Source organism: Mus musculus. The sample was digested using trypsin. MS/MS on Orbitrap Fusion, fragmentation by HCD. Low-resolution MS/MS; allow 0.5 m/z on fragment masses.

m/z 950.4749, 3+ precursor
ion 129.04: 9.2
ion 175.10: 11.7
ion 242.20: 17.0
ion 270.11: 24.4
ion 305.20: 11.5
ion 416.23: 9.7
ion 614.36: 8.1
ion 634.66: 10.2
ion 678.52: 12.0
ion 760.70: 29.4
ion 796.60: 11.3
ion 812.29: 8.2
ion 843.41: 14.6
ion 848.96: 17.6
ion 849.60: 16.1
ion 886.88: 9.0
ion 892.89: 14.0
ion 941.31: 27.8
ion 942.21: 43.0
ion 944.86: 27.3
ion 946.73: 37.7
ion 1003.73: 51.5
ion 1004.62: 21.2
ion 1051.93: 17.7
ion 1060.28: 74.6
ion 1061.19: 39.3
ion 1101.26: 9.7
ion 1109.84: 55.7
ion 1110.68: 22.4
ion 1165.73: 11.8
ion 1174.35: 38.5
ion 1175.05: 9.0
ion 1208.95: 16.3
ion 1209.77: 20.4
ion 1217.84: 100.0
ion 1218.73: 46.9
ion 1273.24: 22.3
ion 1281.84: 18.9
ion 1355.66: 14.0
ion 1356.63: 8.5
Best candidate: SSLQSEVLNGNEHVGFGFNRPYAAAGK [strong]
Elemental formula: C125H189N37O40 | Bonds covered: 10 of 26 | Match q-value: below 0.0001 | From protein: Serine-rich coiled-coil domain-containing protein 2 (Ccser2, Q3UHI0) | Order taken from the database: G10-E12, H13-V14, G15-K27
Fragment assignments: 1355.66 y13, 678.52 y13^2, 796.60 y15^2, 946.73 y18^2, 1003.73 y19^2, 1060.28 y20^2, 1109.84 y21^2, 1174.35 y22^2, 1217.84 y23^2, 812.29 y23^3, 1281.84 y24^2, 892.89 y25^3, 175.10 b2, 416.23 b4, 129.04 y1-H2O, 270.11 b3-H2O, 614.36 b6-H2O, 941.31 b9-NH3, 944.86 precursor-H2O^3, 1356.63 y13+i